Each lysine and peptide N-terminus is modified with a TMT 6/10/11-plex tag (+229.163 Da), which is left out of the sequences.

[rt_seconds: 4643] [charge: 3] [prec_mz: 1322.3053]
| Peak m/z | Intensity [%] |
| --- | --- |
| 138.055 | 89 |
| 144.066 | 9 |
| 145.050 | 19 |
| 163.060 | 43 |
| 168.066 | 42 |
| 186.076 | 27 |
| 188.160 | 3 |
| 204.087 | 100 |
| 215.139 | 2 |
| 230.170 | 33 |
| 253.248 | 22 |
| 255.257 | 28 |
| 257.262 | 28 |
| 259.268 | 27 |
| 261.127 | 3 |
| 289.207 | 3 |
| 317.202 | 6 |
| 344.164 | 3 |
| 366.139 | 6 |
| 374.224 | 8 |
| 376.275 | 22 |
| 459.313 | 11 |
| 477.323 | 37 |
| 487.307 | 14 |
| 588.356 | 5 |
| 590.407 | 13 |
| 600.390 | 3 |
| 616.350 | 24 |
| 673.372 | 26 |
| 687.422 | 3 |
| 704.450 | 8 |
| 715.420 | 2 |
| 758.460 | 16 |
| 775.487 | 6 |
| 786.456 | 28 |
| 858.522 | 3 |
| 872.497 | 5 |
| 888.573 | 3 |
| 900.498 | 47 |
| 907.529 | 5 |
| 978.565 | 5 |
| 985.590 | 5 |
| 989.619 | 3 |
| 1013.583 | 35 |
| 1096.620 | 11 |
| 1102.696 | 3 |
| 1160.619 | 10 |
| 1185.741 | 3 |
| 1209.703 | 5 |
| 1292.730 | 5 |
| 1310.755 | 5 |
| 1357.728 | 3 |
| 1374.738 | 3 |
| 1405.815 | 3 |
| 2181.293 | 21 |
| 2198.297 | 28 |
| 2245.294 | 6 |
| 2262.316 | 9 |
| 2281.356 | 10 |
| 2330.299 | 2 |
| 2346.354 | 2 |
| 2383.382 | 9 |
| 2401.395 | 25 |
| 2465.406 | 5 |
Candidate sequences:
#1 SGLEGLNLM(+15.99)LTLAN(+1702.58)ITK (confidence 90%)
Theoretical neutral mass: 3963.8884 Da | Source protein: p54 protein (p54, O49927) | Taxon: Pisum sativum | Neutral mass: 3963.894 Da | Residues whose order the peaks leave open: none
Fragment matches: 376.275 is y1 | 477.323 is y2 | 590.407 is y3 | 704.450 is y4 | 775.487 is y5 | 888.573 is y6 | 989.619 is y7 | 1102.696 is y8 | 317.202 is b1 | 374.224 is b2 | 487.307 is b3 | 616.350 is b4 | 673.372 is b5 | 786.456 is b6 | 900.498 is b7 | 1013.583 is b8 | 1160.619 is b9 | 1374.738 is b11 | 687.422 is y4-NH3 | 758.460 is y5-NH3 | 1185.741 is y9-CH4SO | 1096.620 is b9-CH4SO | 1209.703 is b10-CH4SO | 1310.755 is b11-CH4SO | 1357.728 is b11-NH3 | 289.207 is a1 | 459.313 is a3 | 588.356 is a4 | 985.590 is a8 | 138.055 is HexNAc fragment oxonium | 144.066 is HexNAc fragment oxonium | 168.066 is HexNAc-2H2O oxonium | 186.076 is HexNAc-H2O oxonium | 204.087 is HexNAc oxonium | 366.139 is HexHexNAc oxonium | 2262.316 is Y0 | 2465.406 is Y1 | 215.139 is internal LT | 261.127 is internal LM(+15.99) | 230.170 is tag ion

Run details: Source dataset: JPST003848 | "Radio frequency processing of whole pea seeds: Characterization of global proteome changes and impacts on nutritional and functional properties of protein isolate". The origin of the sample is Lathyrus oleraceus subsp. oleraceus. Sample conditions: material: seed protein isolate. The proteins underwent trypsin digestion. Tandem mass spectra were obtained on Q Exactive.